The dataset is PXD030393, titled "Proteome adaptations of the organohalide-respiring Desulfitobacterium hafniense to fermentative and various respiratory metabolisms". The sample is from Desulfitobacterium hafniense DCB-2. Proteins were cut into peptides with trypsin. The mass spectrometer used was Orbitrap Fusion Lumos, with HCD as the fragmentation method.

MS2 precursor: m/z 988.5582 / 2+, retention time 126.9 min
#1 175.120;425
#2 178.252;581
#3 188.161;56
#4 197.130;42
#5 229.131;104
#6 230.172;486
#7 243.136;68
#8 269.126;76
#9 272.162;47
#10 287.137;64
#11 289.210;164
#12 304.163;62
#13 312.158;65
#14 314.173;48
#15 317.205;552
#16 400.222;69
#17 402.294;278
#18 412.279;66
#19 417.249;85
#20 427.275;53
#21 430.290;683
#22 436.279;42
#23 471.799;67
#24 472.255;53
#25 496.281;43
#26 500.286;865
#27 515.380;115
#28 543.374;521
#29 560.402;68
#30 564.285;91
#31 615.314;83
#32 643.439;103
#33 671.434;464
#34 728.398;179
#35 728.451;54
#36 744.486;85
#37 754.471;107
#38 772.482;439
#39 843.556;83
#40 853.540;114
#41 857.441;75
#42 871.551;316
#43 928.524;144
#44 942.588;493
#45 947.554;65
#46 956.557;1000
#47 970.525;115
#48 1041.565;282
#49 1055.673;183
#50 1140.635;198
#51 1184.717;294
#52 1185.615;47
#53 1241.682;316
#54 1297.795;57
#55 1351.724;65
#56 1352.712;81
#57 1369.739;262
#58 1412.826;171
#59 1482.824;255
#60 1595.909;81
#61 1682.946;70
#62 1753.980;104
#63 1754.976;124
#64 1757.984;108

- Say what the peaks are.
  y1+ +R at 175.120, y2+ +E at 304.163, y3+ +I at 417.249, y4+ +M[Oxidation] at 564.285, b1+ +[TMT6plex]-S at 317.205, b2+ +L at 430.290, b3+ +L at 543.374, b4+ +Q at 671.434, b5+ +T at 772.482, b6+ +V at 871.551, b7+ +A at 942.588, b8+ +L at 1055.673, b9+ +E at 1184.717, b10+ +I at 1297.795, b11+ +D at 1412.826, y2-NH3+ at 287.137, y3-NH3+ at 400.222, y4-CH4SO+ at 500.286, y5-CH4SO+ at 615.314, y6-CH4SO+ at 728.398, y7-CH4SO+ at 857.441, y8-CH4SO+ at 970.525, y9-CH4SO+ at 1041.565, y10-CH4SO+ at 1140.635, y11-CH4SO+ at 1241.682, y12-CH4SO+ at 1369.739, y13-CH4SO+ at 1482.824, y14-CH4SO+ at 1595.909, b2-H2O+ at 412.279, b5-H2O+ at 754.471, b6-H2O+ at 853.540, a1+ at 289.210, a2+ at 402.294, a3+ at 515.380, a4+ at 643.439, a5+ at 744.486, a6+ at 843.556, prec-CH4SO++ at 956.557, internal-LE at 243.136, internal-TVA at 272.162, internal-ALE at 314.173, intact tag at 230.172

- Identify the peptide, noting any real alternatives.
  [TMT6plex]-SLLQTVALEIDM[Oxidation]IER, probability 99%